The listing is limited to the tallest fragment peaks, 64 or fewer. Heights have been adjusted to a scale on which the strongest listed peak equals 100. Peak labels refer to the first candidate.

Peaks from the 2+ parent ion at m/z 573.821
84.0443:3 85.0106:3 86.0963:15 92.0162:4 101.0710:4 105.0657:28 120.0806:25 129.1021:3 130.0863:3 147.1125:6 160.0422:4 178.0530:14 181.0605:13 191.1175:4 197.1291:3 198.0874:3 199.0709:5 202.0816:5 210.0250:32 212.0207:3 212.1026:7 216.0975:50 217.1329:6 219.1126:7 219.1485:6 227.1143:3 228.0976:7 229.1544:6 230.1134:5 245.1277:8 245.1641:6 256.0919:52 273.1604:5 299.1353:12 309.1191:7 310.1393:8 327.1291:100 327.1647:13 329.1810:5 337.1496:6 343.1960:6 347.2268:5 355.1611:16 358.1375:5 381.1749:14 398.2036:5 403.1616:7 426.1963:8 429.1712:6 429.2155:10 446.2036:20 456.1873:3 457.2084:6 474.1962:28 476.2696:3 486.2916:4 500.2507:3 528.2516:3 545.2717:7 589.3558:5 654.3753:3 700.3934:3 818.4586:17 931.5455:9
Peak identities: 147.1125 y1 +K; 347.2268 y3 +SL; 476.2696 y4 +E; 589.3558 y5 +L; 818.4586 y7 +TQ; 931.5455 y8 +I; 216.0975 b2 +SQ; 329.1810 b3 +I; 129.1021 y1-H2O; 130.0863 y1-NH3; 700.3934 y6-NH3; 198.0874 b2-H2O; 199.0709 b2-NH3; 84.0443 imm. E-H2O; 86.0963 imm. L/I; 101.0710 imm. Q
Best candidate: SQITQLESLK - 0.99
Modifications: none; Theoretical neutral mass: 1145.6292 Da; Bond coverage: 6 of 9; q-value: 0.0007; Protein: Centrosomal protein of 55 kDa (Cep55, Q8BT07); Protein positions: 388-397; Neutral mass: 1145.627 Da; Residues the ladder does not order: S1-Q2, T4-Q5, S8-L9

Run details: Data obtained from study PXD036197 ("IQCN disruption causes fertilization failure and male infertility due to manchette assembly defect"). Biological source: Mus musculus. Recorded for this sample: strain: C57BL/6J; material: testis; time: 8 weeks of age; extract: calmodulin immunoprecipitation eluate. enzyme=trypsin. Analysis was carried out on Q Exactive HF. Peaks come from MaxQuant's processed lists, in which most multiply charged fragments are given as 1+.